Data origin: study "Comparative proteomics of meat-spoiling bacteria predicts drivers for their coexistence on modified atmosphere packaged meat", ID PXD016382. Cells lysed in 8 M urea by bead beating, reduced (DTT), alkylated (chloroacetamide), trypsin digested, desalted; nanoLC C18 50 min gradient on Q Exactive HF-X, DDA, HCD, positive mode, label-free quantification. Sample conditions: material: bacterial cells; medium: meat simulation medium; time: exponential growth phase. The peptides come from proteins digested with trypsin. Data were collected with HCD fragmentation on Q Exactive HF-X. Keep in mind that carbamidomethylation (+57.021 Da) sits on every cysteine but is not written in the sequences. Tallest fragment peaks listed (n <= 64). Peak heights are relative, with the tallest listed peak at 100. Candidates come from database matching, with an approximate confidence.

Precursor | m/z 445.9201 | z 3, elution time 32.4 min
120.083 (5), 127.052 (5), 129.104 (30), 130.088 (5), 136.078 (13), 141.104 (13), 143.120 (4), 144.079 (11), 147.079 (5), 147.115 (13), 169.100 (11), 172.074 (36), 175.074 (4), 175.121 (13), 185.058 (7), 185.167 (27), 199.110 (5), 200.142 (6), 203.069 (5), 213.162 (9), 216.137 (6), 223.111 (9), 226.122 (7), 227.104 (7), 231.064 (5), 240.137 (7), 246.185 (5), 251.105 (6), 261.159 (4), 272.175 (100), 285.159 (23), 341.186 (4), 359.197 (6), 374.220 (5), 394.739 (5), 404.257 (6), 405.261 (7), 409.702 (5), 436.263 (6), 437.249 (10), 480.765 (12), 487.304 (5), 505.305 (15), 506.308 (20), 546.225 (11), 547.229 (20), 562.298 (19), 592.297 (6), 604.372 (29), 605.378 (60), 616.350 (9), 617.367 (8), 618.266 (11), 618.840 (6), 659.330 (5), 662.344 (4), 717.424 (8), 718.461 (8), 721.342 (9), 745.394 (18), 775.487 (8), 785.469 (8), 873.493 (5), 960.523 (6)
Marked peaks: y_1 175.121, y_3 374.220, y_4 487.304, y_5 616.350, y_6 745.394, y_7 873.493, y_7 2+ 437.249, y_8 960.523, y_8 2+ 480.765, y_9 2+ 562.298, y_10 2+ 618.840, b_2 213.162, a_2 185.167, immonium Y 136.078
Rank 1: VLYSKEELAQR (99%)
Molecular formula: C59H98N16O19
Theoretical neutral mass: 1334.7194 Da
Mass error: +14.2 ppm
Bonds covered: 9 of 10
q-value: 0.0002
Species: Carnobacterium maltaromaticum
Probably mixed in: NGIVTSAVK (2+, m/z 444.77): y_1 147.115, b_2 172.074, y_2 246.185, b_3 285.159, y_4 404.257, y_5 505.305, y_6 604.372